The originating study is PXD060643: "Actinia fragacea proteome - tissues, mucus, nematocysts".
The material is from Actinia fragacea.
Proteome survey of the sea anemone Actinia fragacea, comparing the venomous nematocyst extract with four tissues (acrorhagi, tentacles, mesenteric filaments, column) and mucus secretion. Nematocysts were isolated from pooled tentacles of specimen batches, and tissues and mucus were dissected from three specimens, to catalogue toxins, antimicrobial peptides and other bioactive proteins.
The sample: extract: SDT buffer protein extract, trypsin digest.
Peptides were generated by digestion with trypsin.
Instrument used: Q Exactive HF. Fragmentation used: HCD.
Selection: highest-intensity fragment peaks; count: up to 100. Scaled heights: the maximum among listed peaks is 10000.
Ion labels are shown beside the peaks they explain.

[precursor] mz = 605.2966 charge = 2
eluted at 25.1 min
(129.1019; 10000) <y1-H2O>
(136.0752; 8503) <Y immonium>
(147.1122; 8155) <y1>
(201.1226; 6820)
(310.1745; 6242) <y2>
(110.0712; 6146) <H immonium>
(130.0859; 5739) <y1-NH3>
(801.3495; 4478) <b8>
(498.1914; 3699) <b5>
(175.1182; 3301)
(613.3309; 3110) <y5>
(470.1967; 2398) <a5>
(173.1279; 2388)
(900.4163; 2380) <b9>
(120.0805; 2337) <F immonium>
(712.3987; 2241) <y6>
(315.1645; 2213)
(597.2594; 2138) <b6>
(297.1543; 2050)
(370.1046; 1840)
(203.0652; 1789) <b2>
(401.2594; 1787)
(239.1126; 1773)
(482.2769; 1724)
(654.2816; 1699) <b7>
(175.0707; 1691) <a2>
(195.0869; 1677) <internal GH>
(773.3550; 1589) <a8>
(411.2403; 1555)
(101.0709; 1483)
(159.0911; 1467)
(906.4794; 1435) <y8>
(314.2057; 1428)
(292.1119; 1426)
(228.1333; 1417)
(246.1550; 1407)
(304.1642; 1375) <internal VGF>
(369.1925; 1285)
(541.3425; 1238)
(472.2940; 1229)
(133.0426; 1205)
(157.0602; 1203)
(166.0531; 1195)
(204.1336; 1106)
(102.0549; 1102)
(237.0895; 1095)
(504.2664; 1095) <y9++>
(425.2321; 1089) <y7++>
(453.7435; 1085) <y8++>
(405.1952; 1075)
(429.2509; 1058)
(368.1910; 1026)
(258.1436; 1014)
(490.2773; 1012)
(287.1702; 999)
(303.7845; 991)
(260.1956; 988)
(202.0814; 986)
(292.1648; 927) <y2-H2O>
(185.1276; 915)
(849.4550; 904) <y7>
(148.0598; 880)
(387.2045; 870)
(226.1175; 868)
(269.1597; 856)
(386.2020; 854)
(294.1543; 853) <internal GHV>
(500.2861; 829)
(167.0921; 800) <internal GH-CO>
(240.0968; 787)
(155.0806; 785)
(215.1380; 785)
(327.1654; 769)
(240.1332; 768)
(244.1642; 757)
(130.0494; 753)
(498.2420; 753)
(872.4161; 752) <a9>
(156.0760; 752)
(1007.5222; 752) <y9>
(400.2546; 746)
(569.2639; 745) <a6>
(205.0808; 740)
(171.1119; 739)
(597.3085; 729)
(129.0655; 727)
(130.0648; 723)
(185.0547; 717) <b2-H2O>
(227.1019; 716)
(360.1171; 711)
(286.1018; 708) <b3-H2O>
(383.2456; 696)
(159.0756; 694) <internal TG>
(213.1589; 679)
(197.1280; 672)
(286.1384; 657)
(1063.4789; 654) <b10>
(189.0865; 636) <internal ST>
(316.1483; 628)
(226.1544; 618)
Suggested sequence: DSTGHVGFVYK
Match probability: 99%
Molecular formula: C55H80N14O17
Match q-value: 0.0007
Source protein: Syntenin-1-like (LOC116303745, A0A6P8IQJ3)
Neutral mass: 1208.579 Da
Residues the ladder does not order: D1-S2